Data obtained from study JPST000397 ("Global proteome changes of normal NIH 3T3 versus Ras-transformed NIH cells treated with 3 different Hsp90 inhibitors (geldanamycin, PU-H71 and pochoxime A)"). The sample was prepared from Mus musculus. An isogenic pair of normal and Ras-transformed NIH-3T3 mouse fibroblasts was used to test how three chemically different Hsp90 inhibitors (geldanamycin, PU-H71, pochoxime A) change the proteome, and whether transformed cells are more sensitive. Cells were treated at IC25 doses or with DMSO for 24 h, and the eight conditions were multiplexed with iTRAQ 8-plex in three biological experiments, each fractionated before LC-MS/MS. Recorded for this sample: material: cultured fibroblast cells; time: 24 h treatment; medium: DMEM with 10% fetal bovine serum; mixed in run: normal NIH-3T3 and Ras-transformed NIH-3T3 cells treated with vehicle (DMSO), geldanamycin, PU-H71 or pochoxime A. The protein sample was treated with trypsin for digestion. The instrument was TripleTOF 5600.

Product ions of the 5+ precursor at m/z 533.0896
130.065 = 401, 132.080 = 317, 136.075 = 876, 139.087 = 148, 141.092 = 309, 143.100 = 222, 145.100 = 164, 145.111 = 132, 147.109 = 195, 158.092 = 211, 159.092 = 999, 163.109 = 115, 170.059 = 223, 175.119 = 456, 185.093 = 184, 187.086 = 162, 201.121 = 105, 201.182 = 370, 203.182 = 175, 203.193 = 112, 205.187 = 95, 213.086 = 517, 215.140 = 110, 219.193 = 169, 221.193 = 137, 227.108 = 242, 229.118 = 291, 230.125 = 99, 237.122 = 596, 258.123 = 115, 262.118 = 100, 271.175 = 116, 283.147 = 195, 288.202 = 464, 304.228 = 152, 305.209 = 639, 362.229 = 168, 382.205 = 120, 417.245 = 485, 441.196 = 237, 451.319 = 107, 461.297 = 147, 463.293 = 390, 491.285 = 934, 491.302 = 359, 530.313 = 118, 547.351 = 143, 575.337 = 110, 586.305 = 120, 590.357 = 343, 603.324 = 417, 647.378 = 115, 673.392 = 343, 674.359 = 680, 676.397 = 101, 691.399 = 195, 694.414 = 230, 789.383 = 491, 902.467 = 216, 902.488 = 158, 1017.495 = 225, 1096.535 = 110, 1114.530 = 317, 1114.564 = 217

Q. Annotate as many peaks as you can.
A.
175.119	y1
288.202	y2
417.245	y3
603.324	y4
674.359	y5
789.383	y6
902.467	y7
1017.495	y8
1114.564	y9
491.285	b1
590.357	b2
691.399	b3
158.092	y1-NH3
271.175	y2-NH3
586.305	y4-NH3
1096.535	y9-H2O
673.392	b3-H2O
463.293	a1
185.093	internal-PD-CO
201.121	internal-VT
213.086	internal-PD
229.118	internal-DI
258.123	internal-AW
262.118	internal-FN
441.196	internal-PDID
547.351	internal-NK(+304.21)
694.414	internal-FNK(+304.21)
136.075	imm(Y)
159.092	imm(W)
305.209	cleaved tag

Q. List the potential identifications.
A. (+304.21)-WVTYFNK(+304.21)PDIDAWELR - 99%